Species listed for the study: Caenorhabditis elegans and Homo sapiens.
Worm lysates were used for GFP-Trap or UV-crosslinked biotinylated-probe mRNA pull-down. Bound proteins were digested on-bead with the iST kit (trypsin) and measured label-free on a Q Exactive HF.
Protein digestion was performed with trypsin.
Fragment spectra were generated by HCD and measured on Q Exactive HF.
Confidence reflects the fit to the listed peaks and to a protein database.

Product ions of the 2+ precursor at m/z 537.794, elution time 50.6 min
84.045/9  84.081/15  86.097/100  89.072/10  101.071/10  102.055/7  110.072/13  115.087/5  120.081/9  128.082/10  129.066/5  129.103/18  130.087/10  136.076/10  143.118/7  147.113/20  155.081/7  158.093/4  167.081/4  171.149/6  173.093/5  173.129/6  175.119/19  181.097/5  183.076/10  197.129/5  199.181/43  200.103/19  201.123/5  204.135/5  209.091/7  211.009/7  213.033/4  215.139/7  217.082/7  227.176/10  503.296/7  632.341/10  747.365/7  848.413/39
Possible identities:
1. IITDEVQTR (99%)
Modified residues: none | Elemental formula: C45H79N13O17 | Monoisotopic mass: 1073.5717 Da | Explained intensity: 56% | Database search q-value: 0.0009 | From protein: Tafazzin family protein (acl-3, Q23598) | Observed mass: 1073.573 Da
Annotation: y1 175.12, y4 503.30, y5 632.34, y6 747.37, y7 848.41, b2 227.18, y1-NH3 158.09, a2 199.18, int IT-H2O 197.13, int IT 215.14, int TD 217.08, imm E-H2O 84.05, imm L/I 86.10, imm Q 101.07, imm E 102.06